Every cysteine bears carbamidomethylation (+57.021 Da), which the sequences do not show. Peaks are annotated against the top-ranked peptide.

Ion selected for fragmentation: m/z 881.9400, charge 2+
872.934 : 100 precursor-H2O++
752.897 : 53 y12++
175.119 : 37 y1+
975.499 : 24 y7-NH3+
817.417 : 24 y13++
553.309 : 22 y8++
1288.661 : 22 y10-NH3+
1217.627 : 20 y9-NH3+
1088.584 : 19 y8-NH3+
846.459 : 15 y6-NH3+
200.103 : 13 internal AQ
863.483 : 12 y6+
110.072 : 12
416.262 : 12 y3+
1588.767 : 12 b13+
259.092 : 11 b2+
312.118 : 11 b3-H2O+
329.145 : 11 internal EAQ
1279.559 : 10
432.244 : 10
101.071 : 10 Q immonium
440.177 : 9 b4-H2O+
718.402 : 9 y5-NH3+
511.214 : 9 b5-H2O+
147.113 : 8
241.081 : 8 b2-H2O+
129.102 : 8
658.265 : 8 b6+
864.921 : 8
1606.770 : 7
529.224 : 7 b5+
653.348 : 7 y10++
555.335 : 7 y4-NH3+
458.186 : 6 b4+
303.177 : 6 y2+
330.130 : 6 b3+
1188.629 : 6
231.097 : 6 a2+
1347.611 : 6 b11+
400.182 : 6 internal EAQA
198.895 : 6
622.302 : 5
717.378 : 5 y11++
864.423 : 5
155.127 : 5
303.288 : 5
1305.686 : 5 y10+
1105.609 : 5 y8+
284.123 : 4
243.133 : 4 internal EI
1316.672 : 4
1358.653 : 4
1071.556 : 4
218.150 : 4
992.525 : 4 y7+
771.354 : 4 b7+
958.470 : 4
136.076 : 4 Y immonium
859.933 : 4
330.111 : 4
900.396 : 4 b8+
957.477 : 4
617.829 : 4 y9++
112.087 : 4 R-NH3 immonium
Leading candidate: EEAQAEIEQYRLQR, near certain, 99%
Modified residues: none
Precursor mass error: +0.5 ppm
Intensity explained: 81%
Cleavages seen: 11 of 13
Source protein: V-type proton ATPase subunit G 1 (ATP6V1G1, O75348)
Protein's organism: Homo sapiens
Observed mass: 1761.865 Da

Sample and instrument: The origin of the sample is Homo sapiens. Recorded for this sample: strain: HEK293; material: cells; extract: total proteome; method: SILAC labelling; fraction: 09. Proteins were subjected to digestion with trypsin. The fragmentation method was HCD.